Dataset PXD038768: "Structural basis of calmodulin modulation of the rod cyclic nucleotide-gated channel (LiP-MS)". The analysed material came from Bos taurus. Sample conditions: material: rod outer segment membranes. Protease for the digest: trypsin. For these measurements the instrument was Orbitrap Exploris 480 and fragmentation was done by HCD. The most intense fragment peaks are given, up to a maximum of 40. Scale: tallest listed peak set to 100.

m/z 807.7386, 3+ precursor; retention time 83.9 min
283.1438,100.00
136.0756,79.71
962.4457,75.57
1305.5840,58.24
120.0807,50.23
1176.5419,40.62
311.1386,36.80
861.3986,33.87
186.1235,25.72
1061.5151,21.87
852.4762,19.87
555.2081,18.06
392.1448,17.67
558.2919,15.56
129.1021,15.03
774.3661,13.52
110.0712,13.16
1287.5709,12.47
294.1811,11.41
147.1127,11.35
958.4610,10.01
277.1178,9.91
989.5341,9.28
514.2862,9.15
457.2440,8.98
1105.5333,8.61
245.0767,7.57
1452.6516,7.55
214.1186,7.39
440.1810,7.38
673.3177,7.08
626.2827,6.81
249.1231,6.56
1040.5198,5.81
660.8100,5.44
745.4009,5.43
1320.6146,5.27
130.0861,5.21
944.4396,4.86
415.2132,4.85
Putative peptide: NVQGQEFESGGSVIHPLNLHMK, 0.90
Molecular formula: C105H165N31O33S; Monoisotopic mass: 2420.1907 Da; Precursor error: +1.4 ppm; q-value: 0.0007; From protein: Prenylcysteine oxidase 1 (PCYOX1, F1N2K1); Protein's organism: Bos taurus; Observed mass: 2420.194 Da; Termini: one end was not made by the enzyme
Explained peaks:
- F immonium, 120.0807
- a2, 186.1235
- y7, 852.4762
- y1-H2O, 129.1021
- H immonium, 110.0712
- y1, 147.1127
- y8, 989.5341
- b2, 214.1186
- y19++, 1040.5198
- y14++, 745.4009
- y1-NH3, 130.0861
- y3, 415.2132